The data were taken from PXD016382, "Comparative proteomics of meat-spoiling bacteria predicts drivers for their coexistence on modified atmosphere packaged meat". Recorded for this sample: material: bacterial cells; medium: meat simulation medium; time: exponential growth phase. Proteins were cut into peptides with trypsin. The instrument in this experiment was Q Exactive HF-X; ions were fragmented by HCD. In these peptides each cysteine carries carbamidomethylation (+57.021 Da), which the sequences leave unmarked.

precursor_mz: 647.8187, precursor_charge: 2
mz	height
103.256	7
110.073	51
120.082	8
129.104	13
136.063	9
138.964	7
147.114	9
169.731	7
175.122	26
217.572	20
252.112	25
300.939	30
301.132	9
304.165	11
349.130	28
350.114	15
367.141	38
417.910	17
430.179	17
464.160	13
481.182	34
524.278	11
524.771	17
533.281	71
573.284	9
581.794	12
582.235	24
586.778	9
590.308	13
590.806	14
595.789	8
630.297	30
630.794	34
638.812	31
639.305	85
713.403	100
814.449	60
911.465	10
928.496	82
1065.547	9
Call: DNHNTPQAIER
Certainty: confident, 99%
Chemical formula: C52H83N19O20
Calculated monoisotopic mass: 1293.6062 Da
Matched intensity: 76%
Backbone bonds with an ion: 7 of 10
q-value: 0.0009
From protein: GNAT family N-acetyltransferase (RAK27_00005, A0AAW9JWF8)
Residues: 45-55
Taxon: Carnobacterium maltaromaticum
Interpreted peaks: 175.122 [y1], 304.165 [y2], 713.403 [y6], 814.449 [y7], 928.496 [y8], 1065.547 [y9], 533.281 [y9 2+], 590.308 [y10 2+], 367.141 [b3], 481.182 [b4], 582.235 [b5], 911.465 [y8-NH3], 524.278 [y9-H2O 2+], 524.771 [y9-NH3 2+], 581.794 [y10-NH3 2+], 349.130 [b3-H2O], 350.114 [b3-NH3], 464.160 [b4-NH3], 638.812 [prec-H2O 2+], 639.305 [prec-NH3 2+], 252.112 [internal NH], 110.073 [immonium H], 590.806 [y10 2+ 13C]